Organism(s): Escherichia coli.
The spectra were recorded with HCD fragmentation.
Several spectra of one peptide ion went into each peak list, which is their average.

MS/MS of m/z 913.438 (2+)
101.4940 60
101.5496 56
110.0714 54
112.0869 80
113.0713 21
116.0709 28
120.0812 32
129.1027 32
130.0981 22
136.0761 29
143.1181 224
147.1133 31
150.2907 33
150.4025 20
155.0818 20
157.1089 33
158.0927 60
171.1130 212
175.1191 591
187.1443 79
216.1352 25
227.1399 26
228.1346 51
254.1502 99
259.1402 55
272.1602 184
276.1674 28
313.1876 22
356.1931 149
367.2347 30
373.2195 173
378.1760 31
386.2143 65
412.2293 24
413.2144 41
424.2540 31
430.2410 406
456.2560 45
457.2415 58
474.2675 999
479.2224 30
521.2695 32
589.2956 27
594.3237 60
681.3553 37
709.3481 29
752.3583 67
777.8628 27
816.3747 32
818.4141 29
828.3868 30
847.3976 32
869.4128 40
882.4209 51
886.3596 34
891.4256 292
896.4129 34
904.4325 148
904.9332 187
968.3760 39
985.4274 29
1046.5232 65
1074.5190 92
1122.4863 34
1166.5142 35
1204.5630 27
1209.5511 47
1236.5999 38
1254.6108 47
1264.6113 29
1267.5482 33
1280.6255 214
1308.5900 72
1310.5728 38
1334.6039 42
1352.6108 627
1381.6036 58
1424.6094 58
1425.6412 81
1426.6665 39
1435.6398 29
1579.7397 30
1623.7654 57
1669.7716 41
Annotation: 175.1191 [y1] | 276.1674 [y2] | 373.2195 [y3] | 474.2675 [y4] | 589.2956 [y5] | 752.3583 [y6] | 777.8628 [y13 2+] | 828.3868 [y14 2+] | 171.1130 [b2] | 272.1602 [b3] | 1074.5190 [b10] | 1352.6108 [b12] | 157.1089 [y1-H2O] | 158.0927 [y1-NH3] | 259.1402 [y2-NH3] | 356.1931 [y3-NH3] | 456.2560 [y4-H2O] | 457.2415 [y4-NH3] | 886.3596 [y7-NH3] | 985.4274 [y8-NH3] | 1122.4863 [y9-NH3] | 1310.5728 [y11-NH3] | 1424.6094 [y12-NH3] | 254.1502 [b3-H2O] | 367.2347 [b4-H2O] | 1334.6039 [b12-H2O] | 1435.6398 [b13-H2O] | 143.1181 [a2] | 1046.5232 [a10] | 904.4325 [prec-H2O 2+] | 904.9332 [prec-NH3 2+] | 228.1346 [int(IN)] | 110.0714 [H immonium] | 112.0869 [R-NH3 immonium] | 136.0761 [Y immonium]
Rank 1: GITINTSHVEYDTPTR plus a sodium ion in place of a proton (+21.982 Da), site not determined - 99%